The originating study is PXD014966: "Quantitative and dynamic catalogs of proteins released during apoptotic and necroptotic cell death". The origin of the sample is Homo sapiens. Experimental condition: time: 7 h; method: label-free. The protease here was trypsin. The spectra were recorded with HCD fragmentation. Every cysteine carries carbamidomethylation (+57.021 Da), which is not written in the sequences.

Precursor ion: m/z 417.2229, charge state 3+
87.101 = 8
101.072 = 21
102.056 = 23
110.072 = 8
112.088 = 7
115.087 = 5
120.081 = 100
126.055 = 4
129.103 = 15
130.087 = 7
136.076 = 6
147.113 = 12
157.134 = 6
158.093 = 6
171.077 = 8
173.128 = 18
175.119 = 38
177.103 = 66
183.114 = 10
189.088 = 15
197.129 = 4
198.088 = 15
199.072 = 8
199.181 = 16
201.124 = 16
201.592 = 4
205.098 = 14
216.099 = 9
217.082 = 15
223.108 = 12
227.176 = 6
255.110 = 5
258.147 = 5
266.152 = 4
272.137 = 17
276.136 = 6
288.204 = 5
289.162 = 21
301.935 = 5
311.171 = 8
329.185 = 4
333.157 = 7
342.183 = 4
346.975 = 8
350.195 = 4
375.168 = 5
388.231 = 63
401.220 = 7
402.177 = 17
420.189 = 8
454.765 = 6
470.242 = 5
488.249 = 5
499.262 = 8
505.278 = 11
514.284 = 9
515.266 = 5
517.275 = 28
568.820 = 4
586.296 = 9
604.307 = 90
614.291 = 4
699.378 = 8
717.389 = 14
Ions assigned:
mz,ion
120.081,F immonium
604.307,y5
177.103,a2
388.231,y3
175.119,y1
517.275,y4
102.056,E immonium
289.162,y2
101.072,Q immonium
173.128,internal-SL-CO
402.177,b4-H2O
272.137,y2-NH3
199.181,internal-LL-CO
201.124,internal-SL
198.088,internal-QS-H2O
189.088,internal-SE-CO
217.082,internal-SE
717.389,y6
205.098,b2
183.114,internal-SL-H2O
216.099,internal-QS
586.296,y5-H2O
514.284,y9-H2O^2+
311.171,internal-QSL-H2O
699.378,y6-H2O
499.262,y4-H2O
420.189,b4
199.072,internal-SE-H2O
333.157,b3
112.088,R-NH3 immonium
227.176,internal-LL
276.136,internal-FQ
158.093,y1-NH3
515.266,b5-H2O
329.185,internal-QSL
350.195,y6-H2O^2+
Matches:
* GFQSLLSEVNR (99%)
PTMs: none
Bond coverage: 9 of 10
Source protein: Serpin B8 (SERPINB8, P50452)
Protein positions: 69-79
Protein's organism: Homo sapiens
Precursor neutral mass: 1248.647 Da